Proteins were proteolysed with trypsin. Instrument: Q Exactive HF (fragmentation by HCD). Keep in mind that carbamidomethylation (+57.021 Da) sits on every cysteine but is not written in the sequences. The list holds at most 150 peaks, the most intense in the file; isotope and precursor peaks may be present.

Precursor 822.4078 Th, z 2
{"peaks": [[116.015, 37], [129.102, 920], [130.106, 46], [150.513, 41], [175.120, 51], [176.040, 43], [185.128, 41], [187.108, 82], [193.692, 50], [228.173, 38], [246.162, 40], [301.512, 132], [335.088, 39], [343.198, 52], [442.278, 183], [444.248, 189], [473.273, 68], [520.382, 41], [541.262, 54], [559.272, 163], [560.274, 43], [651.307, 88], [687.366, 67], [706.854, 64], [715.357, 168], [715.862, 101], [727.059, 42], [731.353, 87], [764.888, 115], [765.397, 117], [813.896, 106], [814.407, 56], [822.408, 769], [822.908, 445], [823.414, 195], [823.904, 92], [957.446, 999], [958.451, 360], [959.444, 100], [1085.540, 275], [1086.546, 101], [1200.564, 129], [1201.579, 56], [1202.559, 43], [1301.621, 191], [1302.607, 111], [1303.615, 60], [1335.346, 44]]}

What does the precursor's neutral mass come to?
The calculation (m/z − 1.00728) × 2 returns 1642.801 Da.

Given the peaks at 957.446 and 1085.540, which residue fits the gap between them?
The interval measures 128.094 and matches lysine (K), residue mass 128.095.

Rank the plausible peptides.
DVKTDKPECEPVAR - firm, 99%

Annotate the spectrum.
175.12: y1+
187.11: a2+
228.17: internal VK
343.20: b3+
442.28: y4+
444.25: b4+
473.27: internal KTDK
541.26: b5-H2O+
559.27: b5+
560.27: b5+ isotope
651.31: y11++
687.37: b6+
706.85: y12-NH3++
715.36: y12++
715.86: y12++ isotope
731.35: y6+
764.89: y13++
765.40: y13++ isotope
813.90: precursor-NH3++
822.41: precursor++
822.91: precursor++ isotope
823.41: precursor++ 2nd isotope
957.45: y8+
958.45: y8+ isotope
1085.54: y9+
1086.55: y9+ isotope
1200.56: y10+
1202.56: b10+
1301.62: y11+

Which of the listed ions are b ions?
b3, b4, b5, b6 and b10.

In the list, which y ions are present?
y1, y4, y6, y8, y9, y10, y11, y12 and y13.